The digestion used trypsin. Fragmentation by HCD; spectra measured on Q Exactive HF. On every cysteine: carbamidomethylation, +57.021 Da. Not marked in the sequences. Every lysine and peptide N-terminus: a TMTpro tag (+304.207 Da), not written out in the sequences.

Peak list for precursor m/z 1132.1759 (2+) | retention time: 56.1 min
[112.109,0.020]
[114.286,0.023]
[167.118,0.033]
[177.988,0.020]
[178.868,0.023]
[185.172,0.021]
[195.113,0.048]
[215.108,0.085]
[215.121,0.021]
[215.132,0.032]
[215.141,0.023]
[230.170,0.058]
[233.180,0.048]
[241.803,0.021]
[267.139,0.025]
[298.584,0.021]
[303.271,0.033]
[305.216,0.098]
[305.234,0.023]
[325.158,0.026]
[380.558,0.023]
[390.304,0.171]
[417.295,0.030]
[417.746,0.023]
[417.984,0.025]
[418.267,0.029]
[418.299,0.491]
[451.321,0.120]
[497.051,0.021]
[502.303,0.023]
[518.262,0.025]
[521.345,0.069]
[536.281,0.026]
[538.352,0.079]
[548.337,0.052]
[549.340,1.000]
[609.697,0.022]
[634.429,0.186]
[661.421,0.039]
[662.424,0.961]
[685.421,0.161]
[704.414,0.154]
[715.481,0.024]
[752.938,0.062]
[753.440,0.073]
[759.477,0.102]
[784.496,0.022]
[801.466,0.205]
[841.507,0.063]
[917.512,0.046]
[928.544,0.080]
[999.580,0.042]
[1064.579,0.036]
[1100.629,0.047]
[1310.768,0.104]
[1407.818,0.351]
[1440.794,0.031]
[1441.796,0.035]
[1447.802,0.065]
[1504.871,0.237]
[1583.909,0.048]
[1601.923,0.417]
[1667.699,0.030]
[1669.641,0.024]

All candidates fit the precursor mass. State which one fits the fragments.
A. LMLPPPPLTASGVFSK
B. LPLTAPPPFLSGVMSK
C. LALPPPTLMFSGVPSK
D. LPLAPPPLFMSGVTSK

Select A (LMLPPPPLTASGVFSK). b and y ions matched to peaks: 19 for A, 3 for B, 3 for C and 3 for D.

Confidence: firm
Marked peaks: 549.340 -> b2 | 662.424 -> b3 | 418.299 -> b1 | 1601.923 -> y13 | 1407.818 -> y11 | 1504.871 -> y12 | 801.466 -> y13^2+ | 634.429 -> a3 | 390.304 -> a1 | 685.421 -> y3 | 704.414 -> y11^2+ | 451.321 -> y1 | 1310.768 -> y10 | 759.477 -> b4 | 305.216 -> tag ion | 928.544 -> y6 | 538.352 -> y2 | 753.440 -> y12^2+ iso1 | 521.345 -> a2 | 841.507 -> y5 | 752.938 -> y12^2+ | 1583.909 -> y13-H2O | 195.113 -> internal PP | 1100.629 -> y8 | 999.580 -> y7 | 167.118 -> internal PP-CO | 215.141 -> internal LT | 502.303 -> internal PPPPL | 784.496 -> y4